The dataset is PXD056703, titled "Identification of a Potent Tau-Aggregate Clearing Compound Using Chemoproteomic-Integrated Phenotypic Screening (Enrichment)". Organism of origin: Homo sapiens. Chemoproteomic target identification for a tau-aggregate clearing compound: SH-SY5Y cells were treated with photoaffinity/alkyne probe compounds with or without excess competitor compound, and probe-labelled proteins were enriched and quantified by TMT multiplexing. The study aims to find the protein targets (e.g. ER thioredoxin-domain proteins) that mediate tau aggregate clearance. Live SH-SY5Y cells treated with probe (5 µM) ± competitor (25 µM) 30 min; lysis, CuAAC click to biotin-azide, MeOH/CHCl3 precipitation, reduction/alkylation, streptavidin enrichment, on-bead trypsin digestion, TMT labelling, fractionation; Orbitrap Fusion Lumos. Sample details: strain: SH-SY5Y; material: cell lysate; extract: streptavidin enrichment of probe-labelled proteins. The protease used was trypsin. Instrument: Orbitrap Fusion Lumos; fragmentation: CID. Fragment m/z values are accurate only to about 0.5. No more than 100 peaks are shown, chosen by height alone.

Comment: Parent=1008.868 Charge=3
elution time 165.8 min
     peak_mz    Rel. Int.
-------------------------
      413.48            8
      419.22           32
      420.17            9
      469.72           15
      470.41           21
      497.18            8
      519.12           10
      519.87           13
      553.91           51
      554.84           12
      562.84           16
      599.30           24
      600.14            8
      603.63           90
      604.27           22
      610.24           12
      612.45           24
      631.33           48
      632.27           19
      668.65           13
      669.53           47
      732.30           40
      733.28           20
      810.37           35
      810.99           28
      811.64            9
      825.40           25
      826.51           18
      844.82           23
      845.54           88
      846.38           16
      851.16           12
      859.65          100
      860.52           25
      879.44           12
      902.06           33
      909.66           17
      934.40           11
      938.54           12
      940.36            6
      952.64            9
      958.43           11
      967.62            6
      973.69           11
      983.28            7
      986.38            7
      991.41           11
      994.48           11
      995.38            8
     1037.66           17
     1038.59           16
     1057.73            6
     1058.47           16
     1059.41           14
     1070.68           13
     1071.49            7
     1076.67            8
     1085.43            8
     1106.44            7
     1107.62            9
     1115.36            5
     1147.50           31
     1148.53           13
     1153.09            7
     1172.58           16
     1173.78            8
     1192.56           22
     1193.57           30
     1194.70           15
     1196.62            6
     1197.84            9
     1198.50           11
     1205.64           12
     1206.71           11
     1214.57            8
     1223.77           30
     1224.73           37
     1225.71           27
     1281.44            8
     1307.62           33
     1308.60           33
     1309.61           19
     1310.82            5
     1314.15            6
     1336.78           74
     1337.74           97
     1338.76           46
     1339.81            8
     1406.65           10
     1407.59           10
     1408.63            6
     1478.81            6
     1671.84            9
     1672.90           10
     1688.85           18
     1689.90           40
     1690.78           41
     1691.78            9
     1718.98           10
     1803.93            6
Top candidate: (tmt)-AALNPEIVSVIPNAVDPTDFTPDPFR (firm)
Modified residues: a TMT 6/10/11-plex tag on the N-terminus | Calculated mass: 3023.5807 Da | Explained intensity: 35% | Backbone bonds with an ion: 14 of 25 | Taxon: Homo sapiens | Observed mass: 3023.582 Da | Order not fixed by the main ion series: A1-N4, P5-E6, S9-V10, P12-A14, P17-T18, P22-D23, P24-R26
Annotated peaks:
- 419.22: y3
- 420.17: y3 iso1
- 599.30: b4
- 600.14: b4 iso1
- 631.33: y5
- 632.27: y5 iso1
- 732.30: y6
- 733.28: y6 iso1
- 810.37: b14²⁺
- 825.40: b6
- 844.82: y15²⁺
- 859.65: b15²⁺
- 879.44: y7
- 938.54: b7
- 994.48: y8
- 995.38: y8 iso1
- 1037.66: b8
- 1107.62: b9-NH3
- 1147.50: b20²⁺
- 1192.56: y10
- 1197.84: b21²⁺
- 1223.77: b10
- 1307.62: y11
- 1308.60: y11 iso1
- 1336.78: b11
- 1406.65: y12
- 1407.59: y12 iso1
- 1688.85: y15